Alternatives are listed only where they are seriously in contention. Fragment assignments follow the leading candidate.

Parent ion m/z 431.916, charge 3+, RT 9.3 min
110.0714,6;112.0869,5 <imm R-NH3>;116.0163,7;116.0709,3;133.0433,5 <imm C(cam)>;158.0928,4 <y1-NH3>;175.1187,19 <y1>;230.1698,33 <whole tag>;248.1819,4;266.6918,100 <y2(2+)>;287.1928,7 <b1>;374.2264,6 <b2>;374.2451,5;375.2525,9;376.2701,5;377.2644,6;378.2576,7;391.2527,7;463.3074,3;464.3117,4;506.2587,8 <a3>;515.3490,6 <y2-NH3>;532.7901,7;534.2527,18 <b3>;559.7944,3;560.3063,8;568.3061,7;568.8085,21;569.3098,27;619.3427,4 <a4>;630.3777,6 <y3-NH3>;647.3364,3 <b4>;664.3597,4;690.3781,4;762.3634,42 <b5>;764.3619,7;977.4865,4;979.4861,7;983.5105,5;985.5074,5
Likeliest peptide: (tmt)-GSC(cam)LDK(tmt)R
Match probability: 99%
Modified residues: a TMT 6/10/11-plex tag on the N-terminus, carbamidomethylation on C3 and a TMT 6/10/11-plex tag on K6 | Molecular formula: C48[13C]8H98N14[15N]2O16S | Calculated mass: 1292.7277 Da | Share of listed intensity explained: 60% | Bond coverage: 6 of 6 | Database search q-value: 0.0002 | Protein: Semaphorin-7A (SEMA7A, O75326) | Location: 118-124 | Stretches of unproven order: none

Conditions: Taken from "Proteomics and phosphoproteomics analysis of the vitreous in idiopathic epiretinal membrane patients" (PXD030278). This one is from Homo sapiens. Sample conditions: material: vitreous humor. Peptides were generated by digestion with trypsin. Mass spectrometer Orbitrap Exploris 480, fragmentation HCD.